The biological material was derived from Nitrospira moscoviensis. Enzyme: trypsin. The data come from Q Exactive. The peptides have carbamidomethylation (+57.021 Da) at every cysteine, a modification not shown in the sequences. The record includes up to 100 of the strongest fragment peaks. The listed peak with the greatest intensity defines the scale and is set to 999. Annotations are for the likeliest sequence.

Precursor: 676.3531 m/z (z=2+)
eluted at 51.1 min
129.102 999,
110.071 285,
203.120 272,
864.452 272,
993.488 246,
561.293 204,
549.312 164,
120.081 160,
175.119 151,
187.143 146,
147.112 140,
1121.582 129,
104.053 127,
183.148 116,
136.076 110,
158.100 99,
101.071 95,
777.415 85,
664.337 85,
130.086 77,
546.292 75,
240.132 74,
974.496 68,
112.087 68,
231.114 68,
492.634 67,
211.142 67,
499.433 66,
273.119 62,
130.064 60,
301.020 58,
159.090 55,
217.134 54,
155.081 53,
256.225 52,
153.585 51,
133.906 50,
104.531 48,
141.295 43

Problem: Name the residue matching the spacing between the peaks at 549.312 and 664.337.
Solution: The gap amounts to 115.025; the matching residue is aspartate (D) at residue mass 115.027.

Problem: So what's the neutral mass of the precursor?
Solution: The expression (m/z − 1.00728) × 2 evaluates to 1350.692 Da.

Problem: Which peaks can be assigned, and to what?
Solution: 175.12 y1 +R | 549.31 y5 | 664.34 y6 +D | 777.42 y7 +L | 864.45 y8 +S | 993.49 y9 +E | 1121.58 y10 +K | 561.29 y10(2+) | 231.11 b2 +MV | 203.12 a2 | 104.05 immonium M | 112.09 immonium R-NH3 | 120.08 immonium F

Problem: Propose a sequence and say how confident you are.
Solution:
* MVKESLDAFVGR | almost certain

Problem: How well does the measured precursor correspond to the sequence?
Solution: A theoretical m/z of 676.3556 puts the error at -3.6 ppm.

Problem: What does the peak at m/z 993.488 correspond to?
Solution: The identity of the m/z 993.488 peak is y9: the last 9 residues (ESLDAFVGR), charge 1+.

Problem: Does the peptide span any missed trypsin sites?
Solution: The missed-cleavage count is 1, with no cut after K3.